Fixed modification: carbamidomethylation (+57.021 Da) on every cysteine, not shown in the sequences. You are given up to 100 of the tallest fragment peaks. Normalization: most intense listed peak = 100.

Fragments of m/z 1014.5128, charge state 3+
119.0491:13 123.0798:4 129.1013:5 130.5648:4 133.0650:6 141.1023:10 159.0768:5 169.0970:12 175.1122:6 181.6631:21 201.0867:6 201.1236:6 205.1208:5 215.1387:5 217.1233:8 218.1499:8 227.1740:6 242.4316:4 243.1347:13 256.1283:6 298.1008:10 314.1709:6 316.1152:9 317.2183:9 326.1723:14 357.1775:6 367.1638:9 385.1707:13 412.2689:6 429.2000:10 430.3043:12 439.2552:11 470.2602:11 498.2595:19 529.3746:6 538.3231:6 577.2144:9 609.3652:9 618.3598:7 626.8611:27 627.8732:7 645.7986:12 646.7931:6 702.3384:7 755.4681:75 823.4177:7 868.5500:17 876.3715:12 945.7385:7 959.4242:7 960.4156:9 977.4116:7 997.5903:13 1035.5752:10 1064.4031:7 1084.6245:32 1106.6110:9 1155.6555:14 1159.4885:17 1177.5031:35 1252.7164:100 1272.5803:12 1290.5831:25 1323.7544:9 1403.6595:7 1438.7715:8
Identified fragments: 129.1013 y1-H2O, 141.1023 internal-AP-CO, 159.0768 internal-GT, 169.0970 internal-AP, 201.0867 internal-AE, 201.1236 b2, 215.1387 internal-EL-CO, 218.1499 y2, 227.1740 internal-LI, 243.1347 internal-EL, 256.1283 internal-PAS, 298.1008 internal-EAD-H2O, 314.1709 internal-AEL, 316.1152 internal-EAD, 317.2183 y3, 326.1723 internal-PEV, 385.1707 internal-PASE, 429.2000 internal-IEAD, 430.3043 y4, 439.2552 internal-LPEV, 498.2595 internal-PASEL, 529.3746 y5, 538.3231 internal-PEVLV, 626.8611 y12^2+, 755.4681 y7, 868.5500 y8, 876.3715 b8, 977.4116 b9, 997.5903 y9, 1084.6245 y10, 1155.6555 y11, 1159.4885 b11-H2O, 1177.5031 b11, 1252.7164 y12, 1272.5803 b12-H2O, 1290.5831 b12, 1323.7544 y13, 1403.6595 b13, 1438.7715 y14
Top hit: ISGTDTDWTAELIEADAPASELPEVLVAK (99%)
Modified residues: none; Monoisotopic mass: 3040.5128 Da; Mass error: +1.2 ppm; Explained intensity: 74%; Bonds covered: 18 of 28; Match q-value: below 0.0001; Observed mass: 3040.517 Da

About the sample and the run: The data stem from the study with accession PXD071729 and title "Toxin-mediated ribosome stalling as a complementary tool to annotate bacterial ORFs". Organism(s): Mycobacterium tuberculosis H37Rv. Peptides were produced with trypsin as the protease. The experiment used Orbitrap Eclipse as its mass spectrometer.